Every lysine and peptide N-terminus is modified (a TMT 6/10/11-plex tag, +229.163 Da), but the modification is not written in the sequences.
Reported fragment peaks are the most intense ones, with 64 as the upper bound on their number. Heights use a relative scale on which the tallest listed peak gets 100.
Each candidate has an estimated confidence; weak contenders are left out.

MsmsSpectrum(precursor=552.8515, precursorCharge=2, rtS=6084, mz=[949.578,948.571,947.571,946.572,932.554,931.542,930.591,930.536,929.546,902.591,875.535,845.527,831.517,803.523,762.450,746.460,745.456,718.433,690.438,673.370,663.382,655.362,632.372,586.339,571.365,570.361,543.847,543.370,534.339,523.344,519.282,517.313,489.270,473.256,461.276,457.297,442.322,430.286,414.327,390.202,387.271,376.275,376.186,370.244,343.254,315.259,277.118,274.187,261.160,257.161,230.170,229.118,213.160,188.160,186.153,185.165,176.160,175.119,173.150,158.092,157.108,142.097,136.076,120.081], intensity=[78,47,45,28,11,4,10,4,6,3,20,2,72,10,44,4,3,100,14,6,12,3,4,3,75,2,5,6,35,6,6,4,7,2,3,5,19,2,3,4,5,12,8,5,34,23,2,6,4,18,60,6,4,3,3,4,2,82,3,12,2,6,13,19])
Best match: LVEFLVR
Match confidence: moderate, 70%
Other possibilities: n/a
Observed mass: 1103.688 Da
Annotated peaks:
y1 +R 175.119
y2 +V 274.187
y3 +L 387.271
y4 +F 534.339
y5 +E 663.382
y6 +V 762.450
b1 +L 343.254
b2 +V 442.322
b3 +E 571.365
b4 +F 718.433
b5 +L 831.517
b6 +V 930.591
y1-H2O 157.108
y1-NH3 158.092
y2-NH3 257.161
y3-NH3 370.244
y4-NH3 517.313
a1 315.259
a2 414.327
a3 543.370
a4 690.438
a5 803.523
a6 902.591
precursor-H2O^2+ 543.847
int(LV-CO) 185.165
int(LV) 213.160
int(VE) 229.118
int(FL) 261.160
int(EF) 277.118
int(VEF) 376.186
int(EFL) 390.202
int(VEFL) 489.270
imm F 120.081
cleaved tag 230.170

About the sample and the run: The sample was taken from Drosophila melanogaster. Sample details: run type: fraction series; strain: w1118; material: thorax (skeletal muscle), male; mixed conditions: age 1 week and 8 weeks; fraction: 12. For digestion, trypsin was used. Spectra were acquired by HCD fragmentation; the instrument was Orbitrap Fusion.